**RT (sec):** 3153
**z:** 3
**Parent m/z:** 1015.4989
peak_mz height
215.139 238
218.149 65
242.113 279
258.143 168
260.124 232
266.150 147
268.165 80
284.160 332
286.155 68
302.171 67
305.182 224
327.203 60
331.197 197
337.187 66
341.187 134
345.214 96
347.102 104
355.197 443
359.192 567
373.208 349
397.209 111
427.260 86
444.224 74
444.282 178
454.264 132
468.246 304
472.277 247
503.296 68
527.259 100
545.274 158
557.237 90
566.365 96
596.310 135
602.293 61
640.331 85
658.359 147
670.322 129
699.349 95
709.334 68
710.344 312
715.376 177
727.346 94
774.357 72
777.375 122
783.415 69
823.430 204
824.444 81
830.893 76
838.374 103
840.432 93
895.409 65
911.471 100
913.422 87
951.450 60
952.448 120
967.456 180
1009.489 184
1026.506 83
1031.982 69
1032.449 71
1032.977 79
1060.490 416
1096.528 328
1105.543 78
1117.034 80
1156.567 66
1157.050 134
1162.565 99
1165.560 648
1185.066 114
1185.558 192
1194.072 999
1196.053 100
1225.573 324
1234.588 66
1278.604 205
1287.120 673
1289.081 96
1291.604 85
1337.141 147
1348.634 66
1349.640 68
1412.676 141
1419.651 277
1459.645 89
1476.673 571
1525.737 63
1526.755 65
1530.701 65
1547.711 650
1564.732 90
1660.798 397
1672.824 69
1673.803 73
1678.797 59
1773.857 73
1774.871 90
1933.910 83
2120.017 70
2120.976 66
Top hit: ITSAVWGPLGEC[Carbamidomethyl]IIAGH[Carbamidomethyl]ESGELNQYSAK
Confidence in the match: 90%
Lower-ranked matches: n/a
Calculated monoisotopic mass: 3043.4709 Da; Error: +1.3 ppm; Matched intensity: 73%; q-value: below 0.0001; Source protein: Eukaryotic translation initiation factor 3 subunit I (EIF3I, Q13347); Precursor neutral mass: 3043.475 Da; Residues the ladder does not order: I1-T2, C12-I13, G20-E21, A27-K28
Fragment annotation:
b2	215.139
y2	218.149
int. TSA-H2O	242.113
int. SAV	258.143
int. TSA	260.124
int. GPL	268.165
b3-H2O	284.160
int. VW	286.155
b3	302.171
y3	305.182
a4	345.214
int. GEC[Carbamidomethyl]	347.102
b4-H2O	355.197
int. TSAV	359.192
b4	373.208
int. PLGE	397.209
int. SAVW	444.224
a5	444.282
b5-H2O	454.264
y4	468.246
b5	472.277
int. PLGEC[Carbamidomethyl]	557.237
y5	596.310
b6	658.359
int. PLGEC[Carbamidomethyl]I	670.322
y6	710.344
b7	715.376
y14(2+)	774.357
y7	823.430
y15(2+)	830.893
y17(2+)	967.456
y9	1009.489
y18(2+)	1031.982
y19(2+)	1060.490
y10	1096.528
y20(2+)	1117.034
y21-NH3(2+)	1157.050
y21(2+)	1165.560
y22-H2O(2+)	1185.066
y22-NH3(2+)	1185.558
y22(2+)	1194.072
y11	1225.573
y23-NH3(2+)	1278.604
y23(2+)	1287.120
y12	1419.651
y13-NH3	1459.645
y13	1476.673
y14	1547.711
y15	1660.798
y17	1933.910

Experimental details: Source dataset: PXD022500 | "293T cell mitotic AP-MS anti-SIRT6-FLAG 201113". Source organism: Homo sapiens. Sample details: strain: HEK293T; material: cells; treatment: paclitaxel (mitotic arrest); time: mitosis; medium: DMEM with 10% fetal bovine serum; extract: anti-FLAG immunoprecipitation, in-gel digest. Proteins were digested with trypsin. Run on Q Exactive HF, fragmented with HCD.